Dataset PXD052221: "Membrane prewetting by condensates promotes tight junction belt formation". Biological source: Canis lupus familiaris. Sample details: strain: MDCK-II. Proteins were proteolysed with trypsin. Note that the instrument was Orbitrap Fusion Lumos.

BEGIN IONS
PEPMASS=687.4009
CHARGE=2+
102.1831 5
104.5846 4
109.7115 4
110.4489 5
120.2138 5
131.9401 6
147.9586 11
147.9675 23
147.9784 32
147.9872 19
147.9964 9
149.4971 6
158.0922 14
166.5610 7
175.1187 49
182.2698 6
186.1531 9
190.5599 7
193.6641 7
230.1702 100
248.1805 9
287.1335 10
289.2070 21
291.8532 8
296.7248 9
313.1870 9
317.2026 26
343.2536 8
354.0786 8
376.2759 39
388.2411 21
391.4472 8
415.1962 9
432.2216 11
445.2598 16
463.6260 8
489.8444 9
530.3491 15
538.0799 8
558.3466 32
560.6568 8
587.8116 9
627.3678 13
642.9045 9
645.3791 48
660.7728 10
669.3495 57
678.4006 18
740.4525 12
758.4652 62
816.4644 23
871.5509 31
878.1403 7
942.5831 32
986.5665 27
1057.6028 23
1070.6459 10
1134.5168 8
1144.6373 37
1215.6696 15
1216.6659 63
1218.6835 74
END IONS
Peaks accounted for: 175.1187: y1, 432.2216: y3, 816.4644: y7, 986.5665: y9, 1057.6028: y10, 317.2026: b1, 388.2411: b2, 445.2598: b3, 558.3466: b4, 645.3791: b5, 758.4652: b6, 871.5509: b7, 942.5831: b8, 1070.6459: b9, 158.0922: y1-NH3, 287.1335: y2-NH3, 415.1962: y3-NH3, 627.3678: b5-H2O, 740.4525: b6-H2O, 289.2070: a1, 530.3491: a4, 678.4006: precursor-H2O^2, 313.1870: int. LAQ, 230.1702: tag ion
Rank 1: (tmt)-SAGLSLLAQER
Chance of being right: 99%
Mods: a TMT 6/10/11-plex tag on the N-terminus | Monoisotopic mass: 1372.7877 Da | Precursor error: -0.3 ppm | Share of listed intensity explained: 52% | Cleavages seen: 10 of 10 | From protein: N-terminal Xaa-Pro-Lys N-methyltransferase 1 (NTMT1, A0A8I3PT09) | Protein positions: 218-228 | Neutral mass: 1372.787 Da